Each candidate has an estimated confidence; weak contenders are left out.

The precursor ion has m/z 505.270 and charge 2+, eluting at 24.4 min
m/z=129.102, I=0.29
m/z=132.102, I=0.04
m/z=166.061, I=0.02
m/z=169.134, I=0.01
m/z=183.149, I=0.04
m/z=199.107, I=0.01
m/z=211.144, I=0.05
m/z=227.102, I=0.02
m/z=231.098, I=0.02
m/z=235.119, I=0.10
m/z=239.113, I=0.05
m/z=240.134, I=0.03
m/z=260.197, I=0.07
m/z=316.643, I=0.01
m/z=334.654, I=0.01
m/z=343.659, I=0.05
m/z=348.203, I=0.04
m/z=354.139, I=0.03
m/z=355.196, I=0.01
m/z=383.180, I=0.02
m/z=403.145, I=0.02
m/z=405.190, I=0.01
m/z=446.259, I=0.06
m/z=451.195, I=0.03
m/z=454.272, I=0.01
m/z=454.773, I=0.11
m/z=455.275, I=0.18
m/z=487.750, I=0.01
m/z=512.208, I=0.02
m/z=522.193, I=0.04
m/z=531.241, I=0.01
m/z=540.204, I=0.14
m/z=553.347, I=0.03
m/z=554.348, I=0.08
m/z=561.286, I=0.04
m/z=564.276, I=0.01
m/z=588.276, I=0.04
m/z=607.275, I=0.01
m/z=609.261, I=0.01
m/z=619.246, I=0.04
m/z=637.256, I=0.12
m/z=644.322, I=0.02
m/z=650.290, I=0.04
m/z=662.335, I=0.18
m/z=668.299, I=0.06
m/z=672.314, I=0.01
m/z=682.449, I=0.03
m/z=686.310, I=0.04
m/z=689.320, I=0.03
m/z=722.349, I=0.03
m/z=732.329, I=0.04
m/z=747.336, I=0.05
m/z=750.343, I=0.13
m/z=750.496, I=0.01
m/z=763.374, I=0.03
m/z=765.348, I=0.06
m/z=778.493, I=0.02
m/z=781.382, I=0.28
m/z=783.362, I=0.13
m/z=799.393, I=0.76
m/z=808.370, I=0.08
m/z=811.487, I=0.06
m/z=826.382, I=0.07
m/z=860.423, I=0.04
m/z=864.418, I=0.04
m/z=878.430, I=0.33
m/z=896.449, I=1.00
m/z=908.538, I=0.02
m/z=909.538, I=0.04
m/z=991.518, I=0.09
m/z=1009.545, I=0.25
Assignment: IPHTDGEKL
Match confidence: high, 99%
Modified residues: none | Elemental formula: C44H72N12O15 | Order taken from the database: G6-E7
Peak labels: 132.102 y1 +L, 260.197 y2 +K, 446.259 y4 +GE, 561.286 y5 +D, 662.335 y6 +T, 799.393 y7 +H, 896.449 y8 +P, 211.144 b2 +IP, 348.203 b3 +H, 564.276 b5 +TD, 750.343 b7 +GE, 878.430 b8 +K, 644.322 y6-H2O, 781.382 y7-H2O, 732.329 b7-H2O, 860.423 b8-H2O, 183.149 a2, 722.349 a7, 235.119 internal PH, 239.113 internal HT, 354.139 internal HTD, 403.145 internal TDGE, 451.195 internal PHTD, 637.256 internal PHTDGE

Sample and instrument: The sample analysed here came from Homo sapiens. Sample details: strain: C1R.B*07:02; material: B-lymphoblastoid cells; genotype: transfected with HLA-B*07:02; treatment: uninfected; extract: HLA class I peptides immunopurified with W6/32 antibody; fraction: pool 9. No protease step here; the peptides were measured undigested. The instrument in this experiment was Q Exactive.